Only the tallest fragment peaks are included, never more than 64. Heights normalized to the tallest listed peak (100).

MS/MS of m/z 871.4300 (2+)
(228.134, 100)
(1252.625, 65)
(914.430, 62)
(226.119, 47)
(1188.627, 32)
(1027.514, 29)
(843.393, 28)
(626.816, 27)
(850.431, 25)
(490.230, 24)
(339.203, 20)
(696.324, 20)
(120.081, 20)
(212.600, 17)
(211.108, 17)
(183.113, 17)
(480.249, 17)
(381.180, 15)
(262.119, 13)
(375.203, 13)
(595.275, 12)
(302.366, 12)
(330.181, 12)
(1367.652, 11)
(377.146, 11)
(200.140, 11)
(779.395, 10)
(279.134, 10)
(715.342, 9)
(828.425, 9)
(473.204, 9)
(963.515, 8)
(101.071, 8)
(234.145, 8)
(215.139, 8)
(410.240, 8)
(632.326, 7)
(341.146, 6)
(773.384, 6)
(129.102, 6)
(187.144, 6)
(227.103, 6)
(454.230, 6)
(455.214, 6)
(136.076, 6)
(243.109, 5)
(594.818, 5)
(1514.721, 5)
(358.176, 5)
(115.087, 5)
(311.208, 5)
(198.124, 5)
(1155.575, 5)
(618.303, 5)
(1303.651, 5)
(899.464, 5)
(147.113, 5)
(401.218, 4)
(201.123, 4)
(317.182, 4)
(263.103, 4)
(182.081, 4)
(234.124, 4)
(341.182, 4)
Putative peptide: LNFDPQIAFTDVM[Oxidation]SK
Confidence in the match: very strong, 99%
Alternatives: none close
Intensity explained: 85%
Observed mass: 1740.845 Da
Order not shown by the fragments: L1-N2
Fragment assignments: 101.071 is Q immonium, 120.081 is F immonium, 129.102 is y1-H2O, 147.113 is y1, 198.124 is int. PQ-CO, 200.140 is a2, 211.108 is b2-NH3, 226.119 is int. PQ, 228.134 is b2, 234.124 is int. NF-CO, 234.145 is y2, 262.119 is int. NF, 263.103 is int. FD, 317.182 is y3-CH4SO, 339.203 is int. PQI, 341.146 is int. DPQ, 358.176 is b3-NH3, 375.203 is b3, 377.146 is int. NFD, 381.180 is y3, 410.240 is int. PQIA, 454.230 is int. DPQI, 473.204 is b4-NH3, 480.249 is y4, 490.230 is b4, 594.818 is y11-CH4SO(2+), 595.275 is y5, 618.303 is y11-NH3(2+), 626.816 is y11(2+), 632.326 is y6-CH4SO, 696.324 is y6, 715.342 is b6, 779.395 is y7-CH4SO, 828.425 is b7, 843.393 is y7, 850.431 is y8-CH4SO, 899.464 is b8, 914.430 is y8, 963.515 is y9-CH4SO, 1027.514 is y9, 1155.575 is y10, 1188.627 is y11-CH4SO, 1252.625 is y11, 1303.651 is y12-CH4SO, 1367.652 is y12, 1514.721 is y13

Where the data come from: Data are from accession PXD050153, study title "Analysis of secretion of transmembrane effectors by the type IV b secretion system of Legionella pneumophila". The sample comes from Legionella pneumophila. Cleavage enzyme: trypsin. Acquired on Q Exactive with HCD.